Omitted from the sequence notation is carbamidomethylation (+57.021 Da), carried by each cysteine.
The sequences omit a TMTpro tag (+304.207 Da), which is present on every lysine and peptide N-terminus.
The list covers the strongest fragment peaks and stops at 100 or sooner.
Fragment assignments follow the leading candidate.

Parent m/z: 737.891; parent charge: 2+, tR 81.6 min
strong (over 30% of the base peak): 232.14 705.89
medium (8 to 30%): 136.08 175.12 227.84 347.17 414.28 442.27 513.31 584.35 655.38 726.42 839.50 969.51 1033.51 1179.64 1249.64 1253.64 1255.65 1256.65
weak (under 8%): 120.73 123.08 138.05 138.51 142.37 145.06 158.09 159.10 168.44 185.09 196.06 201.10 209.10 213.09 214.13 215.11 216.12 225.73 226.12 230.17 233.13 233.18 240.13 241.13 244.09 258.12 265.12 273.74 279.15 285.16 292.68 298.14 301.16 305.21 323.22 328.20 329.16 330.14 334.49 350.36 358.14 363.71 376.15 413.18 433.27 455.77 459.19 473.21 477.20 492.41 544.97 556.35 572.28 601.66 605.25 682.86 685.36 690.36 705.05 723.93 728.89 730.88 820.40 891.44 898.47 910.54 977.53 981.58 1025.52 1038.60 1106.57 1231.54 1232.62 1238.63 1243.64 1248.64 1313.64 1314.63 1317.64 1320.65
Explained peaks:
- 705.89: parent-CH4SO++
- 232.14: y2+
- 442.27: b1+
- 726.42: b5+
- 655.38: b4+
- 513.31: b2+
- 414.28: a1+
- 969.51: y11-CH4SO+
- 175.12: y1+
- 1179.64: b10-CH4SO+
- 839.50: b6+
- 1033.51: y11+
- 347.17: y3+
- 584.35: b3+
- 305.21: tag ion
- 981.58: b8+
- 910.54: b7+
- 1243.64: b10+
- 158.09: y1-NH3+
- 898.47: y10-CH4SO+
- 329.16: y3-H2O+
- 215.11: y2-NH3+
- 330.14: y3-NH3+
- 572.28: y6-CH4SO+
- 455.77: b7++
- 285.16: int(AAAA)
- 728.89: parent-H2O++
- 556.35: a3+
- 820.40: y8+
- 685.36: y7-CH4SO+
- 214.13: y2-H2O+
- 891.44: y9+
Top candidate: HAAAALAAM[Oxidation]N[Deamidated]GR [0.99]
Bonds covered: 11 of 11; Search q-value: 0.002; Protein's organism: Homo sapiens; Precursor neutral mass: 1473.767 Da

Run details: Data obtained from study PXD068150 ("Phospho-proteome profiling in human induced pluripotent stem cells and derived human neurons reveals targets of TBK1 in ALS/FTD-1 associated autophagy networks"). Sample source (organism): Homo sapiens. Sample conditions: method: TMTpro 18-plex, Orbitrap HCD MS2. Proteins were proteolysed with trypsin. Fragmentation mode: HCD.